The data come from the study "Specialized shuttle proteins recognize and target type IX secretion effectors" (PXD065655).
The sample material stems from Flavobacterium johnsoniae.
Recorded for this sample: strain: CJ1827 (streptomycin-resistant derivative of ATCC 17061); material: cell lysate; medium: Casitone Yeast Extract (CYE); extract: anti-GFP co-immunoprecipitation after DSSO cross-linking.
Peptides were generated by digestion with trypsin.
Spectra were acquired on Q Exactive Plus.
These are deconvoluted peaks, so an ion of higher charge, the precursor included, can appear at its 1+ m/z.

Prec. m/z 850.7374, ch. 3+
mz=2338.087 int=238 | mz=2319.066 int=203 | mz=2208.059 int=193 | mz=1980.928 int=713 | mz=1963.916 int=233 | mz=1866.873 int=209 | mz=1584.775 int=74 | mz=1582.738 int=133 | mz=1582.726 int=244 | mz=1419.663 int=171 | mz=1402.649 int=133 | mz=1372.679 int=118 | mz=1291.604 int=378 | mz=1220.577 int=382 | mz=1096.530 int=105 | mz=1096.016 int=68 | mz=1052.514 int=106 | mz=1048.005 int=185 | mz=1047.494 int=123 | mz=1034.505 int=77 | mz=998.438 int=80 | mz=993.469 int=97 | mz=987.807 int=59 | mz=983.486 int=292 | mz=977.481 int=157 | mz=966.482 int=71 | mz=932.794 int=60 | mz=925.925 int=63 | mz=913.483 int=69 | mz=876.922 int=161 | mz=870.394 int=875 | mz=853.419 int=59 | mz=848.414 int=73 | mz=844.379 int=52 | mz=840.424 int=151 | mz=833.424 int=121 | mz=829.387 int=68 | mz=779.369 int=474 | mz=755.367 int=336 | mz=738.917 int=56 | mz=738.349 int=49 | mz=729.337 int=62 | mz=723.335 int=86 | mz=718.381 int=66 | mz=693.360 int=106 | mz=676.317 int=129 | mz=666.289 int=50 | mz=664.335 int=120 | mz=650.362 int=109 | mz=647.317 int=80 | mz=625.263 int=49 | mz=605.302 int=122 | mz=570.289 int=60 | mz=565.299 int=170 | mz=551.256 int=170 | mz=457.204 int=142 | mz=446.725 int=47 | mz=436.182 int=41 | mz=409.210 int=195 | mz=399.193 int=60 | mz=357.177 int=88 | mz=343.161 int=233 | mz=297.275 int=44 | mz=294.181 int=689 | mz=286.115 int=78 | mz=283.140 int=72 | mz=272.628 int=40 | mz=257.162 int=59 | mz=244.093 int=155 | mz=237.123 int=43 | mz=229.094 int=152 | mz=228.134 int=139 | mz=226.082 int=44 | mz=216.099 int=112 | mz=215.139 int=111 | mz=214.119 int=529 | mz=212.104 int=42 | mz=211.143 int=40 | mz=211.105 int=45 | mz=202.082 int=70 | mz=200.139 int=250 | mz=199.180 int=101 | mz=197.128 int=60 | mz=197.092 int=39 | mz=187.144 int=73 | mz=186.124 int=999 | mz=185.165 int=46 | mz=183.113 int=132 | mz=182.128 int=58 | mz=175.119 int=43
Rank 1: NVENINNGLYQAGEH[Carbamidomethyl]FQGVDFK
Estimated confidence: 0.45
Alternative assignments: NVENINNGLYQAGE[Carbamidomethyl]HFQGVDFK (0.25)
The fragments leave the site open.
Ion assignments (top candidate):
186.124,a2
1980.928,y17
294.181,y2
214.119,b2
1220.577,y10
1291.604,y11
200.139,internal NI-CO
1582.726,y13
1963.916,y17-NH3
343.161,b3
1866.873,y16
2319.066,y20-H2O
409.210,y3
2208.059,y19
1048.005,y18^2+ M+1
1419.663,y12
565.299,y5
876.922,y15^2+
244.093,internal EN
229.094,internal NN
840.424,y7
457.204,b4
228.134,internal NI
1402.649,y12-NH3
1047.494,y18^2+
216.099,internal EN-CO
693.360,y6
1096.530,y19-NH3^2+ M+1
993.469,b17^2+
357.177,internal ENI
286.115,internal NNG
1034.505,y8
848.414,y14^2+
1096.016,y19-NH3^2+
399.193,internal INNG
570.289,b5
226.082,internal EN-H2O
197.092,b2-NH3